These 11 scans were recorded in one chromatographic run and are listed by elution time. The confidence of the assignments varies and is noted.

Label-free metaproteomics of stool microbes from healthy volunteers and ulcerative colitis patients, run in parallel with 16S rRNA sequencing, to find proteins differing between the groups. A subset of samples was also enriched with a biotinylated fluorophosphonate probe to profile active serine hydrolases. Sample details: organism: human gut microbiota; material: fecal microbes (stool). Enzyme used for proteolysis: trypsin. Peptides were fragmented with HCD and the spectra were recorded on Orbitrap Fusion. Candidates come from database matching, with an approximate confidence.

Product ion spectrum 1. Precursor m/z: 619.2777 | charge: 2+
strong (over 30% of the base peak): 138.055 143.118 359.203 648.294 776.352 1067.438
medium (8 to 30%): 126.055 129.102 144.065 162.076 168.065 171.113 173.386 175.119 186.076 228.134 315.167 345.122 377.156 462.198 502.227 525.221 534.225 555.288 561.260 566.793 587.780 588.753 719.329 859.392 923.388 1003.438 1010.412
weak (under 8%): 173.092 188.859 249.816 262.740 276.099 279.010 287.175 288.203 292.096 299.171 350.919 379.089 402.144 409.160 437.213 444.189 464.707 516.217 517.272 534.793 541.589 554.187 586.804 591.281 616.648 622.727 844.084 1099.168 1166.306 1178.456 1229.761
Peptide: no confident match

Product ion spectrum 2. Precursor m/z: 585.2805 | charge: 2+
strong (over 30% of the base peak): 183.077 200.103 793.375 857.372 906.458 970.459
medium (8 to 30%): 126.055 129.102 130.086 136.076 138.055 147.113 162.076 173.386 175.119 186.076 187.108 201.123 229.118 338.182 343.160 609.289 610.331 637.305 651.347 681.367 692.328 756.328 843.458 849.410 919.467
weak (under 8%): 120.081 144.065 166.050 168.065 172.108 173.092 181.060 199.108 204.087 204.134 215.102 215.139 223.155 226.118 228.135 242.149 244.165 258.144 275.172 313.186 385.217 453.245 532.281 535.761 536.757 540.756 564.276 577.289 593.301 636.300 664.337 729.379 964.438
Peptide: AQITM[Dioxidation]SDMLK 70% / AQITMSDM[Dioxidation]LK 15%
Explained peaks (first sequence): y1-H2O+ = 129.102 | y1-NH3+ = 130.086 | y1+ = 147.113 | a2+ = 172.108 | b2-NH3+ = 183.077 | b2+ = 200.103 | b3+ = 313.186 | y9-H2O++ = 540.756 | y5+ = 593.301 | y6+ = 756.328 | y7+ = 857.372 | y8+ = 970.459

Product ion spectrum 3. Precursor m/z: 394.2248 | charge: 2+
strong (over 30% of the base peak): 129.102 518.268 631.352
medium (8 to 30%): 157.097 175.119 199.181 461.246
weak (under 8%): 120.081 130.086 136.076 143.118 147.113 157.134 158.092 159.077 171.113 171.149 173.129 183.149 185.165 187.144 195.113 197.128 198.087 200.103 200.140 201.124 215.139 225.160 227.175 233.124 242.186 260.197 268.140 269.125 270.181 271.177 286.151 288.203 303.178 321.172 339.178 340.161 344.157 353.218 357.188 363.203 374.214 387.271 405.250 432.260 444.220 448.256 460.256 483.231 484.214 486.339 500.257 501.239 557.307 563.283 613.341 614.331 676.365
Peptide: [Carbamyl]-LIGSAQR 90%
Monoisotopic mass: 786.4348 Da | Error: +0.3 ppm | Backbone bonds with an ion: 6 of 6
Explained peaks: a1+ = 129.102 | internal-IG-CO = 143.118 | b1+ = 157.097 | y1-NH3+ = 158.092 | internal-SA = 159.077 | internal-IG = 171.113 | y1+ = 175.119 | internal-AQ = 200.103 | a2+ = 242.186 | b2+ = 270.181 | y2-NH3+ = 286.151 | y2+ = 303.178 | internal-GSAQ = 344.157 | y3-NH3+ = 357.188 | y3+ = 374.214 | y4-NH3+ = 444.220 | y4+ = 461.246 | y5-H2O+ = 500.257 | y5-NH3+ = 501.239 | y5+ = 518.268 | y6-NH3+ = 614.331 | y6+ = 631.352

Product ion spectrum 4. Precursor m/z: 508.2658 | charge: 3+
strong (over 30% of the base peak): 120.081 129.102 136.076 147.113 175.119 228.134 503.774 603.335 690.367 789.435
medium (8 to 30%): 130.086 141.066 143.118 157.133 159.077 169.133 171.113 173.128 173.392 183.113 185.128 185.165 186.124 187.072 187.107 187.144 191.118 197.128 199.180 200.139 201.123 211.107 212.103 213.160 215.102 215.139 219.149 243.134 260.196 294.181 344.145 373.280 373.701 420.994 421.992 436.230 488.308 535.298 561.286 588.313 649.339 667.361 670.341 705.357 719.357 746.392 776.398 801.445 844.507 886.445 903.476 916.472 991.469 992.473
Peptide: KEGYGVAAPNVFNR picked at isotope +1 90%
Monoisotopic mass: 1520.7736 Da | Backbone bonds with an ion: 6 of 13
Explained peaks: imm. F = 120.081 | imm. Y = 136.076 | y1+ = 175.119 | y6++ = 373.701 | y3+ = 436.230 | y4+ = 535.298 | y5+ = 649.339 | b7+ = 705.357 | y6+ = 746.392 | b8+ = 776.398

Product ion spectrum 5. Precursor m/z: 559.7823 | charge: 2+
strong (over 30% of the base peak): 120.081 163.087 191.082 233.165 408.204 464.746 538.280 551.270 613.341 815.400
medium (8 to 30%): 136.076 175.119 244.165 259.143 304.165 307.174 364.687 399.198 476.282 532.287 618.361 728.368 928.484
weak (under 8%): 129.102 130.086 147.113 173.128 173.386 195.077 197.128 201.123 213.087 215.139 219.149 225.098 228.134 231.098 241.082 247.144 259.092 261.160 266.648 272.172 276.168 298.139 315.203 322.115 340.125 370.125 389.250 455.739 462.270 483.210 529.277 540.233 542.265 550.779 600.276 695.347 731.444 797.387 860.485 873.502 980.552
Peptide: [Carbamyl]-FISDHSITR 85% / none of these 15%
Monoisotopic mass: 1117.5516 Da | Error: -1.4 ppm | Backbone bonds with an ion: 8 of 8
Explained peaks: imm. F = 120.081 | a1+ = 163.087 | internal-IS-CO = 173.128 | y1+ = 175.119 | b1+ = 191.082 | internal-IT-H2O = 197.128 | internal-IS = 201.123 | internal-IT = 215.139 | internal-HS = 225.098 | y2-NH3+ = 259.143 | y2+ = 276.168 | b2+ = 304.165 | y5++ = 307.174 | internal-SDH-H2O = 322.115 | internal-SDH = 340.125 | y6++ = 364.687 | y3+ = 389.250 | y7-H2O++ = 399.198 | y7++ = 408.204 | y8-H2O++ = 455.739 | y8++ = 464.746 | y4+ = 476.282 | precursor-H2O++ = 550.779 | precursor-NH3++ = 551.270 | y5+ = 613.341 | y6+ = 728.368 | y7-H2O+ = 797.387 | y7+ = 815.400 | y8+ = 928.484

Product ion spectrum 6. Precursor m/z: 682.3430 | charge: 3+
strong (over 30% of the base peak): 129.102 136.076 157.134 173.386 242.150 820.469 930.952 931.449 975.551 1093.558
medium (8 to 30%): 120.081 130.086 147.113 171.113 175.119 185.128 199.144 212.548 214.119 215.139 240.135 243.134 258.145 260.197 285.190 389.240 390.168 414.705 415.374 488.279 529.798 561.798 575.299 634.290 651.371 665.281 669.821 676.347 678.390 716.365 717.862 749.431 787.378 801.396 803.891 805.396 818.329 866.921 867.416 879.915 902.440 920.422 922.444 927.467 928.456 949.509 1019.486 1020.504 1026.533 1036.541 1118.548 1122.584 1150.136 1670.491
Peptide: no confident match

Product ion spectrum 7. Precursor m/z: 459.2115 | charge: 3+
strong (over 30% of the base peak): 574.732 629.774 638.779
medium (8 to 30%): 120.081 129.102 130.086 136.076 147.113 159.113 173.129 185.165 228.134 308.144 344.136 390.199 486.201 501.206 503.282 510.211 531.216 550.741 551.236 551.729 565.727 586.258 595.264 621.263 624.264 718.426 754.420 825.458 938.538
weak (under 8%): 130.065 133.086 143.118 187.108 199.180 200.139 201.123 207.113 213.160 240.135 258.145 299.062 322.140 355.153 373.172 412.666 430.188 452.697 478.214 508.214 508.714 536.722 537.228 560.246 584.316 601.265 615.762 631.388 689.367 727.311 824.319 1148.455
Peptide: VSAYIDWINEK plus a calcium ion in place of two protons (+37.947 Da), site not determined 90%
Explained peaks: y1-H2O+ = 129.102 | y1-NH3+ = 130.086 | imm. Y = 136.076 | y1+ = 147.113 | a2+ = 159.113 | b2+ = 187.108 | internal-IN-CO = 200.139 | internal-IN = 228.134 | b3-H2O+ = 240.135 | b3+ = 258.145 | internal-SAY = 322.140 | y3-NH3+ = 373.172 | y3+ = 390.199 | y6-H2O++ = 412.666 | y7++ = 478.214 | y4+ = 503.282 | y8-H2O++ = 550.741 | y8-NH3++ = 551.236 | y9-H2O++ = 586.258 | y9++ = 595.264 | y10-H2O++ = 629.774 | y10++ = 638.779 | y5+ = 689.367 | y6-H2O+ = 824.319

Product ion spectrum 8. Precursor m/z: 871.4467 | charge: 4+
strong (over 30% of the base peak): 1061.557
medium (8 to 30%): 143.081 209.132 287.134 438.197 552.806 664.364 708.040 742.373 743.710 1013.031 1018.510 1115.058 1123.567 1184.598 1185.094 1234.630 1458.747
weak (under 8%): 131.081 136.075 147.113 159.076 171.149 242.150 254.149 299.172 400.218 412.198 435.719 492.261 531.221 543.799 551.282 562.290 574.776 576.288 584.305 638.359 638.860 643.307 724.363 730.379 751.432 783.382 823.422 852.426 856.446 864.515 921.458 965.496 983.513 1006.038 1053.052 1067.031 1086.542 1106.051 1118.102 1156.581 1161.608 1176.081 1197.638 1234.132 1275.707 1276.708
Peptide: SAQLGDAVQLASLPPAGDILPNKTP[Oxidation]C[Carbamidomethyl]YITGWGR 20% / SAQLGDAVQLASLPPAGDILP[Oxidation]NKTPC[Carbamidomethyl]YITGWGR 15% / none of these 65%
Explained peaks (first sequence): a2+ = 131.081 | imm. Y = 136.075 | b2+ = 159.076 | b3+ = 287.134 | internal-QLG = 299.172 | b4+ = 400.218 | internal-PPAGD = 438.197 | internal-PPAGDI = 551.282 | y5+ = 576.288 | b7+ = 643.307 | b8-H2O+ = 724.363 | b8+ = 742.373 | y20+++ = 743.710 | y13++ = 783.382 | b10-H2O+ = 965.496 | b10+ = 983.513 | y20-H2O++ = 1106.051 | y20++ = 1115.058 | b12-H2O+ = 1123.567

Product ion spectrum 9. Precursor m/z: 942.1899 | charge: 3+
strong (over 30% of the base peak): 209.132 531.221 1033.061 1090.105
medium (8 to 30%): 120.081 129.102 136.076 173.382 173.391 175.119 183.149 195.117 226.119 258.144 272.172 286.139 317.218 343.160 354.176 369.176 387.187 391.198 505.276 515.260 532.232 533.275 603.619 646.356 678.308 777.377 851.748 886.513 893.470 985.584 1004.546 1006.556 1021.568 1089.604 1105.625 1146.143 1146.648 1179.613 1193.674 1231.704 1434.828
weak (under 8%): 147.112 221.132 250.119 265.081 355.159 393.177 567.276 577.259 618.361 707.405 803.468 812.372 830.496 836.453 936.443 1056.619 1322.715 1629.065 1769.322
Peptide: GGFTGLLLGSTSQGLLQHAVGPVYVVPR picked at isotope +1 90%
Monoisotopic mass: 2822.5443 Da | Backbone bonds with an ion: 11 of 27
Explained peaks: imm. F = 120.081 | imm. Y = 136.076 | y1+ = 175.119 | internal-LGS = 258.144 | y2+ = 272.172 | a6+ = 505.276 | b6-H2O+ = 515.260 | b6+ = 533.275 | a7+ = 618.361 | b7+ = 646.356 | y8+ = 886.513 | y9+ = 985.584 | b11+ = 1004.546 | y20++ = 1033.061 | y10+ = 1056.619 | y21++ = 1089.604 | y21++ M+1 = 1090.105 | y22++ = 1146.143 | y22++ M+1 = 1146.648 | y11+ = 1193.674 | y13+ = 1434.828

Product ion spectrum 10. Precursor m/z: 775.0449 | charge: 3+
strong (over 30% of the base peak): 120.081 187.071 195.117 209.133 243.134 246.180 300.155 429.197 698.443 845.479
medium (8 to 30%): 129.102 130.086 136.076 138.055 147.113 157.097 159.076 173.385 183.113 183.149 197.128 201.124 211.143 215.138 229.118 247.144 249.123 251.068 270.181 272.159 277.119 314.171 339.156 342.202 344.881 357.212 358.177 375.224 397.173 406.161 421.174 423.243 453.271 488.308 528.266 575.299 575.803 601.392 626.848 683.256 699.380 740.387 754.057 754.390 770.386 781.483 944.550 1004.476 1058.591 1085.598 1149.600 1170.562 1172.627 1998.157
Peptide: EALEVFEEAMNNVM[Oxidation]PLLEVK picked at isotope +2 45% / EALEVFEEAMN[Deamidated]NVM[Oxidation]PLLEVK picked at isotope +1 45%
Explained peaks (first sequence): imm. F = 120.081 | y1-H2O+ = 129.102 | y1-NH3+ = 130.086 | y1+ = 147.113 | y2+ = 246.180 | b3+ = 314.171 | internal-LEV = 342.202 | y3-H2O+ = 357.212 | internal-M[Oxidation]PL = 358.177 | y3+ = 375.224 | internal-FEE = 406.161 | y7++ = 423.243 | internal-PLLE = 453.271 | y4+ = 488.308 | y5+ = 601.392 | y6+ = 698.443 | y7-CH4SO+ = 781.483 | y7+ = 845.479 | y8+ = 944.550 | y9+ = 1058.591 | y10+ = 1172.627

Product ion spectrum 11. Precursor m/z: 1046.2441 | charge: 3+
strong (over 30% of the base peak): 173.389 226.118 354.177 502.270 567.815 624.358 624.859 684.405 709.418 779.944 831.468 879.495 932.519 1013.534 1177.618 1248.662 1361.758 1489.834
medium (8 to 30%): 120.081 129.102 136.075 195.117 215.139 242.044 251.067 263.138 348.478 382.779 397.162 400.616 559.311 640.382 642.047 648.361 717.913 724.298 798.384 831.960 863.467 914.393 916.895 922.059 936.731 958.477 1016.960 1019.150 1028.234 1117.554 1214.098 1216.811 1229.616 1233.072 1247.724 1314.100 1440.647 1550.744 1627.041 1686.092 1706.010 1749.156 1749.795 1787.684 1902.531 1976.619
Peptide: RPGADVGPVATLLIGSAAGAIASSATFPLEVAR picked at isotope +1 90%
Monoisotopic mass: 3134.7088 Da | Backbone bonds with an ion: 9 of 32
Explained peaks: imm. F = 120.081 | internal-PGA = 226.118 | b11-H2O++ = 502.270 | b12-NH3++ = 559.311 | b12++ = 567.815 | b13++ = 624.358 | b13++ M+1 = 624.859 | y6+ = 684.405 | b15++ = 709.418 | b17-NH3++ = 779.944 | y7+ = 831.468 | b20-NH3++ = 879.495 | y8+ = 932.519 | y11+ = 1177.618 | b13+ = 1247.724 | y12+ = 1248.662 | y13+ = 1361.758